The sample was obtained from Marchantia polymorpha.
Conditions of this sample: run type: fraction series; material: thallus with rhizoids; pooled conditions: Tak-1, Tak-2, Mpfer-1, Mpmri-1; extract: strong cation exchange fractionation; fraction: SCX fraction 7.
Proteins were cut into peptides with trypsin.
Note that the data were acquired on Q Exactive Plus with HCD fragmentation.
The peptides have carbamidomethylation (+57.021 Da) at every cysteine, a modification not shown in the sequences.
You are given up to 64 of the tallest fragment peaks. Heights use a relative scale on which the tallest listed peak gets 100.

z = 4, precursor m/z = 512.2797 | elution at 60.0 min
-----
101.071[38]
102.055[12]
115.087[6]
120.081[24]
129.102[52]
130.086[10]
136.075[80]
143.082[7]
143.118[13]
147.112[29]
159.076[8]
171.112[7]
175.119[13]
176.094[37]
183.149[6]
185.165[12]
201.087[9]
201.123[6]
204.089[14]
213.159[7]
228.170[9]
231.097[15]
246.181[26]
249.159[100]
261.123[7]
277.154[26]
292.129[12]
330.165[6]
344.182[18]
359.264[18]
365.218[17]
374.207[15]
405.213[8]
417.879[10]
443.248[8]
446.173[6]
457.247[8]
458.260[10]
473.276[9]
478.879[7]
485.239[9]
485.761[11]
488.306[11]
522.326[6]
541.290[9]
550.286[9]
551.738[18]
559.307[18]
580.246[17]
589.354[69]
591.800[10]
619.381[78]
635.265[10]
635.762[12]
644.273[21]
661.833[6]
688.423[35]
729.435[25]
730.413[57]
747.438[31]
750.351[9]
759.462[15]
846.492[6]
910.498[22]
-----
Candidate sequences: {"KVTETPKDAETSAVTELVK": "99%"}
Elemental formula: C88H152N22O33
Calculated monoisotopic mass: 2045.0892 Da
Precursor mass error: +0.2 ppm
Explained intensity: 31%
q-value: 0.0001
Order not fixed by the main ion series: K1-V2, T3-E4, P6-A9
Peak annotations: 147.112 is y1 +K, 246.181 is y2 +V, 359.264 is y3 +L, 488.306 is y4 +E, 589.354 is y5 +T, 688.423 is y6 +V, 759.462 is y7 +A, 846.492 is y8 +S, 228.170 is b2 +KV, 458.260 is b4 +TE, 559.307 is b5 +T, 485.761 is b9²⁺, 550.286 is b10²⁺ +E, 129.102 is y1-H2O, 130.086 is y1-NH3, 591.800 is b11-H2O²⁺, 330.165 is int VTE, 344.182 is int TEL, 443.248 is int VTEL, 102.055 is imm(E)
Apparently also in the isolation window: LYQPYLVK, 2+, precursor 512.30. Ions: 277.154 is b2, 405.213 is b3, 522.326 is y4, 619.381 is y5, 747.438 is y6, 910.498 is y7